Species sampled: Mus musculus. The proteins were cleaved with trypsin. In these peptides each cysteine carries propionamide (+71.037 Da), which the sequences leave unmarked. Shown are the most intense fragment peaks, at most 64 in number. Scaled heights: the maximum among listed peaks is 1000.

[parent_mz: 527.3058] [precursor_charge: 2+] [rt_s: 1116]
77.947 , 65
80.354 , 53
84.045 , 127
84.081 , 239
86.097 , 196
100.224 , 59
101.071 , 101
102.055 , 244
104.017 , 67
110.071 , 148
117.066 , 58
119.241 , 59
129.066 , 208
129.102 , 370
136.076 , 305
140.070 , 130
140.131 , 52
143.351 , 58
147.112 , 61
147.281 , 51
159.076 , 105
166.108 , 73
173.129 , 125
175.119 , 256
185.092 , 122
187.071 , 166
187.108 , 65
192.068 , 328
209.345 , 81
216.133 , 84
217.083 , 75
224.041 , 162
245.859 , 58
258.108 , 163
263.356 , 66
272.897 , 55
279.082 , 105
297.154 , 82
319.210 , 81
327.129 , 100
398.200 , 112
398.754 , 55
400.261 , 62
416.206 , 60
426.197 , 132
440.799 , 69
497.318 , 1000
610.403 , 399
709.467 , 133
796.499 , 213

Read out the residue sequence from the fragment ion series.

The precursor appears at m/z 527.3058 with charge 2+; its neutral mass is 1052.597 Da.

The y-ion series, read from the C-terminus, with a start of 19.018 (water plus a proton):
y1 175.119: +156.101 = R
y3 400.261: +225.142 = a gap consistent with K + P
y4 497.318: +97.057 = P
y5 610.403: +113.085 = L/I
y6 709.467: +99.064 = V
y7 796.499: +87.032 = S
From the last y ion up to MH+: 257.11 = a gap consistent with A + W, or E + Q

Stepping through the b ions from the N-terminus, beginning from a proton (1.007):
b(n) 129.066: +128.059 = a gap consistent with Q, or A + G
b(n) 258.108: +129.042 = E

Sequence with mass gaps: [128.059 Da]ESVLP[225.142 Da]R. Read L as L or I.

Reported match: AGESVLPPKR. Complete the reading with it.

128.059 Da is AG, whose residues add up to 128.059.
225.142 Da is PK, whose residues add up to 225.148.
Its calculated mass is 1052.598 Da, and the precursor gives 1052.597.

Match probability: 99%
Peak labels:
175.12,y1
400.26,y3
497.32,y4
610.40,y5
709.47,y6
796.50,y7
398.75,y7++
129.07,b2
258.11,b3
327.13,b4-H2O
426.20,b5-H2O
101.07,a2
159.08,internal GE-CO
187.07,internal GE
187.11,internal SV
217.08,internal ES
84.05,Imm-E-H2O
84.08,Imm-K-NH3
86.10,Imm-L/I
102.06,Imm-E